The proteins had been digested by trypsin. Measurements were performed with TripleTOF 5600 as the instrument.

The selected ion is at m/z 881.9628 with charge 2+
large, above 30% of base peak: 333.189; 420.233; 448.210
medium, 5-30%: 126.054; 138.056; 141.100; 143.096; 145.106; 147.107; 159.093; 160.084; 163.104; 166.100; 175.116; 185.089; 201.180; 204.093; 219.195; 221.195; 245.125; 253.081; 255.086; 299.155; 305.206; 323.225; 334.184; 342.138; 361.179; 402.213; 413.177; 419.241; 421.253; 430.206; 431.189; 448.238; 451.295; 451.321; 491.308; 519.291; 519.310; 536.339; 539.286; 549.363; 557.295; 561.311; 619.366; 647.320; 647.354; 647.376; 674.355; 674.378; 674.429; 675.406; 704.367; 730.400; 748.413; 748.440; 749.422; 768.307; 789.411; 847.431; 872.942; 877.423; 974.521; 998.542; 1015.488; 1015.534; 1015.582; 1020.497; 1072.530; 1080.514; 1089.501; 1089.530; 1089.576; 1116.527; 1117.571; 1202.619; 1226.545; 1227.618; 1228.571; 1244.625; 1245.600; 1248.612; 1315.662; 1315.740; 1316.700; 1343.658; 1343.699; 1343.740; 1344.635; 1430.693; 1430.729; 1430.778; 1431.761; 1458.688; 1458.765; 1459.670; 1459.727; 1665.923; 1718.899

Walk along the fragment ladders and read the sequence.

Precursor at m/z 881.9628 and 2+, hence neutral mass 1761.911 Da.

y ions, from the C-terminus, starting at water plus a proton (19.018):
y1 175.116: +156.098 = R
y3 333.189: +158.073 = possibly A + S, or G + T
y4 448.210: +115.021 = a gap consistent with D
y6 674.378: +226.168 = a gap consistent with L/I + L/I
y7 789.411: +115.033 = D
y9 1015.488: +226.077 = possibly E + P
Last y -> MH+ (whole peptide): 747.43 = a stretch of undetermined residues

Here is the b series, read from the N-terminus and starting from a proton (1.007):
b1 420.233: +419.226 = D with the terminal +304.21
b2 519.310: +99.077 = V
b3 647.376: +128.066 = Q
b4 748.413: +101.037 = T
b6 974.521: +226.108 = possibly E + P
b7 1089.530: +115.009 = D
b8 1202.619: +113.089 = L/I
b10 1430.729: +228.110 = possibly D + L/I, or E + V, or M + P
Step from the final b ion to the whole peptide (MH+ - H2O): 314.18 = a stretch of undetermined residues

b 1202.619 plus y 448.210 differs from the neutral mass plus two protons by 113.10 = L/I

Reading, N- to C-terminus: (itraq8)-DVQT(226.108 Da)DLL(115.021 Da)(158.073 Da)R (unresolved stretches are given as masses). Mass does not tell L from I, so L stands for either.

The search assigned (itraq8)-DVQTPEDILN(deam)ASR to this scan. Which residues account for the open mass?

Gap 226.108 -> PE (226.095)
Gap 115.021 -> N(deam) (115.027)
Gap 158.073 -> AS (158.069)
Calculated mass 1761.905 Da; observed 1761.911 Da.

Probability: 99%
Explained peaks:
m/z 175.12: y1
m/z 245.13: y2-17
m/z 333.19: y3
m/z 420.23: b1
m/z 430.21: y4-18
m/z 431.19: y4-17
m/z 448.21: y4
m/z 491.31: a2
m/z 519.31: b2
m/z 619.37: a3
m/z 647.38: b3
m/z 674.38: y6
m/z 730.40: b4-18
m/z 748.41: b4
m/z 789.41: y7
m/z 872.94: p-18^2
m/z 974.52: b6
m/z 1015.49: y9
m/z 1072.53: b7-17
m/z 1089.53: b7
m/z 1202.62: b8
m/z 1244.63: y11
m/z 1343.70: y12
m/z 1430.73: b10